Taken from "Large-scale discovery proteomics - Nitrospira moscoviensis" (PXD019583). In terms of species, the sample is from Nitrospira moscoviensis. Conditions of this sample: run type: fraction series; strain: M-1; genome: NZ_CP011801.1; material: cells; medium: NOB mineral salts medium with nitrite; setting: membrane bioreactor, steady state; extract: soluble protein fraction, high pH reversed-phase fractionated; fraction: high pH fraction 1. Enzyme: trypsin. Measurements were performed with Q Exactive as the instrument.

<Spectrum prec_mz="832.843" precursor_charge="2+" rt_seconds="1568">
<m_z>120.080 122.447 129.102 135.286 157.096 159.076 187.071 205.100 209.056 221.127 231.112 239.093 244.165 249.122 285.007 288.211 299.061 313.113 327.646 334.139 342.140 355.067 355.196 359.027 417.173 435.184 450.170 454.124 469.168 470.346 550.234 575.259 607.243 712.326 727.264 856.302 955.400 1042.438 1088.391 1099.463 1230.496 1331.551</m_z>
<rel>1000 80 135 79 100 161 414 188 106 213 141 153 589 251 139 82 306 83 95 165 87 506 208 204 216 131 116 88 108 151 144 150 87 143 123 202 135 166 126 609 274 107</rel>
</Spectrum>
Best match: GEFTMGSNEHSDEPK (prob. 99%)
PTMs: none; Elemental formula: C68H101N19O28S; Monoisotopic mass: 1663.6784 Da; Matched intensity: 65%; Backbone bonds with an ion: 9 of 14; Organism: Nitrospira moscoviensis; Precursor neutral mass: 1663.671 Da; Residues the ladder does not order: G1-E2, N8-E9, S11-E13, P14-K15
Annotated peaks: 244.165 = y2, 575.259 = y5, 712.326 = y6, 955.400 = y8, 1042.438 = y9, 1099.463 = y10, 550.234 = y10^2, 1230.496 = y11, 1331.551 = y12, 187.071 = b2, 334.139 = b3, 435.184 = b4, 129.102 = y1-18, 355.196 = y3-18, 607.243 = y11-17^2, 417.173 = b4-18, 159.076 = a2, 221.127 = FT-28 internal, 231.112 = FT-18 internal, 249.122 = FT internal, 469.168 = EHSD internal, 120.080 = imm F